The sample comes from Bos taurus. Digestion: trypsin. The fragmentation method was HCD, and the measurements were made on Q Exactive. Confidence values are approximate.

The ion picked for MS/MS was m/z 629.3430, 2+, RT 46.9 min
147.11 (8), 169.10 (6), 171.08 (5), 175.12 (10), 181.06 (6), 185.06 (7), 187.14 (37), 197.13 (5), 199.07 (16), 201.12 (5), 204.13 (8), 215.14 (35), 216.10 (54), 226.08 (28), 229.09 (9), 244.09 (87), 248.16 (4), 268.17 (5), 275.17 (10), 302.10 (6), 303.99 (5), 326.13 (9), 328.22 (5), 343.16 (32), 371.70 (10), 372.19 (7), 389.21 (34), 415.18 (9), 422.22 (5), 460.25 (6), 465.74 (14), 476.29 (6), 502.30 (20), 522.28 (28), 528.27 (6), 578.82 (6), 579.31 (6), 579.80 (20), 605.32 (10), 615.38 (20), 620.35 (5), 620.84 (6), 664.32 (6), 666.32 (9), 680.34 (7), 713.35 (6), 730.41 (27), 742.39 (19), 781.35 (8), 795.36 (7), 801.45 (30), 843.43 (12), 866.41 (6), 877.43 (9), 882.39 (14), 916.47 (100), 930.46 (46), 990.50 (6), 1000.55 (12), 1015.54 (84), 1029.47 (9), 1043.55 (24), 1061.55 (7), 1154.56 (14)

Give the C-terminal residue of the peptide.
Residue: arginine (R).

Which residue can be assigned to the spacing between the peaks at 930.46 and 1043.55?
The match is leucine or isoleucine (L/I): gap 113.09, residue mass 113.08.

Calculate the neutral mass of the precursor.
1256.671 Da, from (m/z − 1.00728) × 2.

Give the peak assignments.
y1 +R 175.12, y4 +STI 476.29, y5 +E 605.32, y6 +H 742.39, y6++ 371.70, y7 +T 843.43, y7++ 422.22, y8 +S 930.46, y8++ 465.74, y9 +I 1043.55, y9++ 522.28, y10++ +L 578.82, b2 +TL 215.14, b3 +I 328.22, b2-H2O 197.13, a2 187.14, precursor-NH3++ 620.84

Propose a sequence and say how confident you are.
TLISTHESTIR
Match confidence: 0.99
Other candidates: n/a

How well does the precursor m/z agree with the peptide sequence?
With a calculated m/z of 629.3435, the error comes to -0.8 ppm.

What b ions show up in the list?
b2 and b3.